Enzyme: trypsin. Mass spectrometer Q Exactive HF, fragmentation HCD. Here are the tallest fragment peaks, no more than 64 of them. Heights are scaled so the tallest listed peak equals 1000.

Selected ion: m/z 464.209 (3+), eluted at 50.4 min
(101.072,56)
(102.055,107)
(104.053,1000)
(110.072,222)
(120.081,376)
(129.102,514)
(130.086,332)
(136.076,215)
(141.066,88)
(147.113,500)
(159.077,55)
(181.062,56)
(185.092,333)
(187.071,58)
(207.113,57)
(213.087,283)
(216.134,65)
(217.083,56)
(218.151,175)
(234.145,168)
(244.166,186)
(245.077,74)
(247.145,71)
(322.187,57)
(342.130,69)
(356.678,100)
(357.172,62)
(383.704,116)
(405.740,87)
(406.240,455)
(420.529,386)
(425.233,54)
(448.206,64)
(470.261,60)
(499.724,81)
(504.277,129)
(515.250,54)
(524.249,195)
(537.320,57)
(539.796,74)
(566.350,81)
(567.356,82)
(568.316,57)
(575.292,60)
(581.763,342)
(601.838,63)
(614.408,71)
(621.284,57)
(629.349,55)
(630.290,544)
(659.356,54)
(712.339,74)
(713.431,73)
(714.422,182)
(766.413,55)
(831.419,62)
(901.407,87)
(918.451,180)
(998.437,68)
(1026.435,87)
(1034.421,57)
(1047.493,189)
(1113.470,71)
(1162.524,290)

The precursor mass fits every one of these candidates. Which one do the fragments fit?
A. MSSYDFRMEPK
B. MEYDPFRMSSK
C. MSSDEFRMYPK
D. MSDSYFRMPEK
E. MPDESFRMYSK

E fits best. Matched b and y ions stand at 3 for A, 3 for B, 3 for C, 2 for D and 9 for E.

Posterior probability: 0.99
Peak annotations: 102.055: imm(E); 104.053: imm(M); 120.081: imm(F); 129.102: y1-H2O; 130.086: y1-NH3; 136.076: imm(Y); 147.113: y1; 185.092: int(PD-CO); 213.087: int(PD); 216.134: y2-H2O; 217.083: int(ES); 234.145: y2; 245.077: int(DE); 342.130: int(PDE); 420.529: y10³⁺; 515.250: y8-H2O²⁺; 524.249: y8²⁺; 581.763: y9²⁺; 621.284: y10-H2O²⁺; 630.290: y10²⁺; 831.419: y6; 918.451: y7; 1047.493: y8; 1162.524: y9